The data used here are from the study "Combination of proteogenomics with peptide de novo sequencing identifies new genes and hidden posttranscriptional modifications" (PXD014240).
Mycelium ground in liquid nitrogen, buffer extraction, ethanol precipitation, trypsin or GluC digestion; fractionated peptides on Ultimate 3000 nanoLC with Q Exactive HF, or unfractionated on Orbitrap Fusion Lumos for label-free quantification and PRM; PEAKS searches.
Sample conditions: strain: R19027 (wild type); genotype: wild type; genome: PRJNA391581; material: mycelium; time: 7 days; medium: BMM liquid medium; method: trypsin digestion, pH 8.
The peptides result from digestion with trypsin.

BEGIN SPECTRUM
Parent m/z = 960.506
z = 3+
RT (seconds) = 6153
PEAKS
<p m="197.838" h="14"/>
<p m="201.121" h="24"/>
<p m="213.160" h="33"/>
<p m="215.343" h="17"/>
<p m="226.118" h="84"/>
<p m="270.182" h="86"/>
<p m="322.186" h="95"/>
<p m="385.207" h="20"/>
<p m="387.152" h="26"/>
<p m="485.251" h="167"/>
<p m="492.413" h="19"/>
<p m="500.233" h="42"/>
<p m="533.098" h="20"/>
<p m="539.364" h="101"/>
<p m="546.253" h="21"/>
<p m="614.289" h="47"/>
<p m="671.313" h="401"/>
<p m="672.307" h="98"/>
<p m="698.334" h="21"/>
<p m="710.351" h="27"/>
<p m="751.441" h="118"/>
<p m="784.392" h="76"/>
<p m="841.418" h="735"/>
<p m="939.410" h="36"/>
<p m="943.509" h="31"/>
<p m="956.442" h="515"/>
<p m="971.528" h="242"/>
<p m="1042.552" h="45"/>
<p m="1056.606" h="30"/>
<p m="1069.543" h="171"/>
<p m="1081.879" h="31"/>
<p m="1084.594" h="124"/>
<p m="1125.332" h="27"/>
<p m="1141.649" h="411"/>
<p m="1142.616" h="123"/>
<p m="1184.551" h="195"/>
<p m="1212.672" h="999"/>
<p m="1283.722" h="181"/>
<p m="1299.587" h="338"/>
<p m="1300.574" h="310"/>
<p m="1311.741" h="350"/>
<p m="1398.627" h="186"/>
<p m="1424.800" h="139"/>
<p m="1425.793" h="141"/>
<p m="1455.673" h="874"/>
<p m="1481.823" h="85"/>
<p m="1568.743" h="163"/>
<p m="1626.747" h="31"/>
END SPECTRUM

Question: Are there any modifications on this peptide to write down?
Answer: No, none to report.

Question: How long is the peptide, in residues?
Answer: 27 residues long.

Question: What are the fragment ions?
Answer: 322.186 = y2 | 485.251 = y3 | 614.289 = y4 | 671.313 = y5 | 784.392 = y6 | 841.418 = y7 | 956.442 = y8 | 1069.543 = y9 | 1184.551 = y10 | 1299.587 = y11 | 1398.627 = y12 | 1455.673 = y13 | 1568.743 = y14 | 270.182 = b3 | 539.364 = b5 | 751.441 = b7 | 971.528 = b9 | 1084.594 = b10 | 1141.649 = b11 | 1212.672 = b12 | 1311.741 = b13 | 1424.800 = b14 | 1481.823 = b15 | 939.410 = y8-NH3 | 213.160 = VL internal | 385.207 = LGVD internal | 387.152 = GVDD internal | 546.253 = PDGYI internal | 1425.793 = b14 iso1

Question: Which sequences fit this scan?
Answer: AVVLRPDGYIGAVLGVDDIDGLGEYFR
Chance of being right: 99%